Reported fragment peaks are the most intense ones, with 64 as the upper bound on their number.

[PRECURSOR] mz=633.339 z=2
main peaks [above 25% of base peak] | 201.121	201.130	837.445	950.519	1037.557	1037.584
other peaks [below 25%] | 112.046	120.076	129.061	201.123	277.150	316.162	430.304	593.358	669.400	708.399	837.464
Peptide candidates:
1. DISLEDYIAVK [0.99]
Calculated mass: 1264.6551 Da; Share of listed intensity explained: 46%; Backbone bonds with an ion: 6 of 10; Protein: Small ribosomal subunit protein uS7 domain-containing protein (CHLRE_06g290950v5, A0A2K3DQA6); Protein's organism: Chlamydomonas reinhardtii; Precursor neutral mass: 1264.663 Da; Cleavage: one end was not made by the enzyme; Stretches of unproven order: D1-I2, I8-K11
Matched peaks: 201.123 [a2]; 430.304 [y4]; 593.358 [y5]; 708.399 [y6]; 837.445 [y7]; 950.519 [y8]; 1037.557 [y9]

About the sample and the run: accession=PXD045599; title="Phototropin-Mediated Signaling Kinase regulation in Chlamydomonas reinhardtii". Biological source: Chlamydomonas reinhardtii. Digestion was done with trypsin. The peptides were measured on TripleTOF 5600.